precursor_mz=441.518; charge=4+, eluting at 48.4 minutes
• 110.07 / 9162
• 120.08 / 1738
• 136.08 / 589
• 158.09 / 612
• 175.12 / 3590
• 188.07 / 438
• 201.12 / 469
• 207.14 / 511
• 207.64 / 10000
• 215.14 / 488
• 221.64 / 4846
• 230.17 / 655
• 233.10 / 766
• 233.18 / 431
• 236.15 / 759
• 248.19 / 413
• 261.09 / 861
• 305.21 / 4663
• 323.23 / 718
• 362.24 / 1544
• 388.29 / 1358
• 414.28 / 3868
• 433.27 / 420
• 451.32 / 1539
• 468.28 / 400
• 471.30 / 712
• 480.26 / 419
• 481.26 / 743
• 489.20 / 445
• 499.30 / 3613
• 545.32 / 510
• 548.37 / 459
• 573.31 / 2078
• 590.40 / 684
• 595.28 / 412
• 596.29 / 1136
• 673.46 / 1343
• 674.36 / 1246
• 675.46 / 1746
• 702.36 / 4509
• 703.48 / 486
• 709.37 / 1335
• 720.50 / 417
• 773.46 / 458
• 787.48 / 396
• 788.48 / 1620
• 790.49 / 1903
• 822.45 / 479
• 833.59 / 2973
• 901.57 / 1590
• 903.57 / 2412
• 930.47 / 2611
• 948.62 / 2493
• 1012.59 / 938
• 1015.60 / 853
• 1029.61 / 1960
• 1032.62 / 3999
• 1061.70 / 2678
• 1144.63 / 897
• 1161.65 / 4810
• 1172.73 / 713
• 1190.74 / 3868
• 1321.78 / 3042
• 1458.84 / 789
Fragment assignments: y1 = 175.12, y3 = 720.50, y4 = 833.59, y5 = 948.62, y6 = 1061.70, y7 = 1190.74, y8 = 1321.78, b1++ = 221.64, b2 = 573.31, b3 = 702.36, b5 = 930.47, y1-NH3 = 158.09, y2-NH3 = 590.40, y3-NH3 = 703.48, y7-H2O = 1172.73, a1 = 414.28, a2 = 545.32, a3 = 674.36, ME-CO internal = 233.10, ME internal = 261.09, MEID internal = 489.20, imm H = 110.07, tag ion = 305.21
Sequence: [+304.2071]-HMEIDIIK[+304.2071]R (prob. 0.99)
PTMs: a TMTpro tag on the N-terminus and a TMTpro tag on K8
Calculated monoisotopic mass: 1762.0421 Da
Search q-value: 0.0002
Residues whose order the peaks leave open: I7-K8

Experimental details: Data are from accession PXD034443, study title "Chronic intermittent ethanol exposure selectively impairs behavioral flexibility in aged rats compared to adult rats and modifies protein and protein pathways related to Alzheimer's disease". The sample was prepared from Rattus norvegicus. Sample details: material: hippocampus; time: aged (70 weeks old at start); tmt mix: ethanol gavage and water gavage rats; fraction: 8. The digesting enzyme was trypsin. The spectra were recorded on Q Exactive HF.